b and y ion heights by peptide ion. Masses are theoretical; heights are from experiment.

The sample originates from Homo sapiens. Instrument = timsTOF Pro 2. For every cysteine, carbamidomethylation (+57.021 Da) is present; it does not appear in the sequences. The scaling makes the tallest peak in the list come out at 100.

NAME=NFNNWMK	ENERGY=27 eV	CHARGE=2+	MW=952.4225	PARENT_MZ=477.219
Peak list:
278.153; 54 = y2 / 376.162; 44 = b3 / 464.233; 12 = y3 / 578.276; 100 = y4 / 676.284; 33 = b5 / 692.318; 75 = y5 / 807.324; 25 = b6 / 839.387; 28 = y6
END

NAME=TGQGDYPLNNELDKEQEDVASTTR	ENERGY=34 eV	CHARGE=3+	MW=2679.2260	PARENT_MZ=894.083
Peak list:
287.135; 100 = b3 / 459.183; 46 = b5 / 464.246; 42 = y4 / 535.283; 43 = y5 / 622.247; 67 = b6 / 634.352; 42 = y6 / 689.826; 90 = y12²⁺ / 719.299; 12 = b7 /
746.368; 81 = y13²⁺ / 749.379; 42 = y7 / 878.421; 46 = y8 / 901.913; 45 = b16²⁺ / 924.932; 48 = y16²⁺ / 966.435; 38 = b17²⁺ / 981.474; 69 = y17²⁺ / 1030.000; 71 = y18²⁺ /
1111.532; 72 = y19²⁺ / 1197.556; 11 = y21²⁺ / 1378.645; 41 = y12
END

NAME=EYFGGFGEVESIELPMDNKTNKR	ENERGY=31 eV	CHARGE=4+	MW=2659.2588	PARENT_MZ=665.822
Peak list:
497.203; 41 = b4 / 518.305; 42 = y4 / 552.285; 46 = y9²⁺ / 608.827; 81 = y10²⁺ / 673.348; 79 = y11²⁺ / 701.293; 40 = b6 / 729.890; 37 = y12²⁺ / 758.314; 49 = b7 /
760.442; 22 = y6 / 773.406; 64 = y13²⁺ / 837.928; 100 = y14²⁺ / 875.469; 37 = y7 / 887.357; 31 = b8 / 887.462; 54 = y15²⁺ / 951.983; 36 = y16²⁺ / 980.494; 38 = y17²⁺ /
986.425; 13 = b9 / 1103.563; 7 = y9 / 1115.468; 35 = b10 / 1216.647; 7 = y10 / 1345.689; 13 = y11
END

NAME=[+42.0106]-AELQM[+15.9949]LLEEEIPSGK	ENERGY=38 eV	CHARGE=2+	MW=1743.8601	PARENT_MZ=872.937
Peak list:
243.098; 100 = b2 / 356.182; 37 = b3 / 388.219; 75 = y4 / 501.303; 26 = y5 / 631.276; 21 = b5 / 744.360; 19 = b6 / 759.388; 40 = y7 / 857.444; 9 = b7 /
888.431; 38 = y8 / 986.486; 26 = b8 / 1001.515; 39 = y9 / 1115.529; 52 = b9 / 1244.572; 47 = b10 / 1261.634; 9 = y11 / 1357.656; 9 = b11 / 1389.693; 38 = y12
END

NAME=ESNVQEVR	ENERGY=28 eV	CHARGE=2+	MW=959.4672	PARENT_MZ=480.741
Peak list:
217.082; 9 = b2 / 274.187; 16 = y2 / 331.125; 12 = b3 / 403.230; 31 = y3 / 430.193; 6 = b4 / 531.289; 100 = y4 / 558.252; 8 = b5 / 630.357; 66 = y5 /
687.294; 3 = b6 / 744.400; 58 = y6 / 831.432; 19 = y7
END

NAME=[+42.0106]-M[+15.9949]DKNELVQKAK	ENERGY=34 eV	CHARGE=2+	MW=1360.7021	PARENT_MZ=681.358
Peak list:
218.150; 63 = y2 / 346.245; 64 = y3 / 474.303; 30 = y4 / 547.218; 17 = b4 / 573.372; 33 = y5 / 676.261; 19 = b5 / 686.456; 36 = y6 / 789.345; 45 = b6 /
815.499; 9 = y7 / 888.413; 7 = b7 / 929.541; 100 = y8 / 1016.472; 28 = b8 / 1057.636; 18 = y9 / 1144.567; 58 = b9 / 1172.663; 33 = y10
END

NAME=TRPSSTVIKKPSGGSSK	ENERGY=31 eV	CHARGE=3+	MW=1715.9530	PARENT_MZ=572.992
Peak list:
234.145; 50 = y2 / 258.156; 64 = b2 / 374.203; 40 = y8²⁺ / 435.220; 30 = y5 / 438.251; 27 = y9²⁺ / 485.788; 44 = b9²⁺ / 494.793; 95 = y10²⁺ / 522.252; 52 = y6 /
549.835; 75 = b10²⁺ / 598.362; 16 = b11²⁺ / 619.305; 85 = y7 / 630.321; 46 = b6 / 698.899; 47 = b14²⁺ / 729.389; 56 = b7 / 730.409; 27 = y15²⁺ / 747.400; 100 = y8 /
785.931; 77 = b16²⁺ / 808.460; 7 = y16²⁺ / 842.473; 53 = b8 / 875.495; 49 = y9 / 970.568; 46 = b9 / 988.579; 21 = y10 / 1098.663; 45 = b10
END

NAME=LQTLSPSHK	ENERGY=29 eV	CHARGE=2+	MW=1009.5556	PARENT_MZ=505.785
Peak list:
242.150; 9 = b2 / 284.172; 9 = y2 / 343.198; 29 = b3 / 371.204; 9 = y3 / 468.257; 8 = y4 / 555.289; 29 = y5 / 668.373; 36 = y6 / 727.398; 9 = b7 /
769.420; 100 = y7 / 864.457; 9 = b8 / 897.479; 16 = y8
END

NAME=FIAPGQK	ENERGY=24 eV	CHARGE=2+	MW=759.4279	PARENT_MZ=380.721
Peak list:
261.160; 16 = b2 / 275.171; 10 = y2 / 332.193; 15 = y3 / 332.197; 2 = b3 / 429.246; 47 = y4 / 429.250; 57 = b4 / 486.271; 14 = b5 / 500.283; 100 = y5 /
613.367; 26 = y6 / 614.330; 13 = b6
END

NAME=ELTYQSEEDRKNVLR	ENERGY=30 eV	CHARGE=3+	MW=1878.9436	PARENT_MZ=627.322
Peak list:
344.182; 48 = b3 / 579.815; 49 = y9²⁺ / 623.331; 72 = y10²⁺ / 687.360; 76 = y11²⁺ / 768.892; 100 = y12²⁺ / 785.510; 50 = y6 / 819.416; 67 = y13²⁺
END

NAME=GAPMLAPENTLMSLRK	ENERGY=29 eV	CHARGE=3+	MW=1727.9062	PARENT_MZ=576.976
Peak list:
226.119; 14 = b3 / 374.231; 26 = y6²⁺ / 416.298; 22 = y3 / 470.243; 30 = b5 / 503.330; 27 = y4 / 541.280; 27 = b6 / 546.297; 11 = y9²⁺ / 594.824; 97 = y10²⁺ /
630.342; 74 = y11²⁺ / 634.370; 100 = y5 / 686.884; 72 = y12²⁺ / 747.455; 54 = y6 / 752.405; 57 = y13²⁺ / 767.376; 21 = b8 / 800.931; 43 = y14²⁺ / 848.502; 5 = y7 /
962.545; 26 = y8 / 1091.588; 21 = y9 / 1095.550; 29 = b11 / 1188.641; 28 = y10 / 1259.678; 10 = y11 / 1372.762; 28 = y12
END

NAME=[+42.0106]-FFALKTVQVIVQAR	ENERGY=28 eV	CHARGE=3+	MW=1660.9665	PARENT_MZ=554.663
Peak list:
343.221; 80 = y6²⁺ / 489.276; 52 = b8²⁺ / 521.276; 100 = b4 / 685.436; 51 = y6 / 813.494; 82 = y7 / 849.487; 31 = b7 / 977.545; 24 = b8
END

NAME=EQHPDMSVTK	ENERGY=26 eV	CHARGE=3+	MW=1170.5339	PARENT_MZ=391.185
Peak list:
248.160; 63 = y2 / 347.229; 42 = y3 / 395.167; 37 = b3 / 434.261; 25 = y4 / 565.301; 33 = y5 / 607.247; 23 = b5 / 680.328; 23 = y6 / 738.288; 34 = b6 /
777.381; 100 = y7 / 825.320; 58 = b7
END